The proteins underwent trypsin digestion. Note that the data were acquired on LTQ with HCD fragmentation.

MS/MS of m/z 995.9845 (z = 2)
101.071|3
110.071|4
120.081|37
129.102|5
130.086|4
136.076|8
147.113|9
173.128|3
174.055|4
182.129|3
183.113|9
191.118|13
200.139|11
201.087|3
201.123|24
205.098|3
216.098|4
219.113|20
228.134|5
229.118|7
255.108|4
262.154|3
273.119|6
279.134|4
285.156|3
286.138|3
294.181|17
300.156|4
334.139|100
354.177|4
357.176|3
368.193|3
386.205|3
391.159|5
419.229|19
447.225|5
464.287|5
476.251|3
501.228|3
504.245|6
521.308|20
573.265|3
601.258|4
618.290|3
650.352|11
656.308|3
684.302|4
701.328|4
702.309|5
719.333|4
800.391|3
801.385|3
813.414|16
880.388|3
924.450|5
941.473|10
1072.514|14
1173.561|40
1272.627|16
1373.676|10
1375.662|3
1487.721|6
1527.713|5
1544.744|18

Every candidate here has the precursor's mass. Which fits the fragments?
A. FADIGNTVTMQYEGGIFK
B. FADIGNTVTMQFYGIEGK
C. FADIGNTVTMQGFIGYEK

FADIGNTVTMQYEGGIFK, choice A. For the b and y ions, the match counts are 19 for A, 15 for B and 15 for C.

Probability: 99%
Peaks accounted for: {"y1": 147.113, "y2": 294.181, "y4": 464.287, "y5": 521.308, "y6": 650.352, "y7": 813.414, "y8": 941.473, "y9": 1072.514, "y10": 1173.561, "y11": 1272.627, "y12": 1373.676, "y13": 1487.721, "y14": 1544.744, "b2": 219.113, "b3": 334.139, "b4": 447.225, "b5": 504.245, "b6": 618.290, "b7": 719.333, "y1-H2O": 129.102, "y1-NH3": 130.086, "y8-NH3": 924.450, "y14-NH3": 1527.713, "b6-NH3": 601.258, "b7-H2O": 701.328, "b7-NH3": 702.309, "b8-H2O": 800.391, "b8-NH3": 801.385, "a2": 191.118, "a4": 419.229, "a5": 476.251, "TV-CO internal": 173.128, "TV-H2O internal": 183.113, "TV internal": 201.123, "NT internal": 216.098, "GGI internal": 228.134, "DI internal": 229.118, "GNT-H2O internal": 255.108, "GNT internal": 273.119, "IGN internal": 285.156, "DIG internal": 286.138, "ADI internal": 300.156, "ADIG internal": 357.176, "IGNT internal": 386.205, "immonium Q": 101.071, "immonium F": 120.081, "immonium Y": 136.076}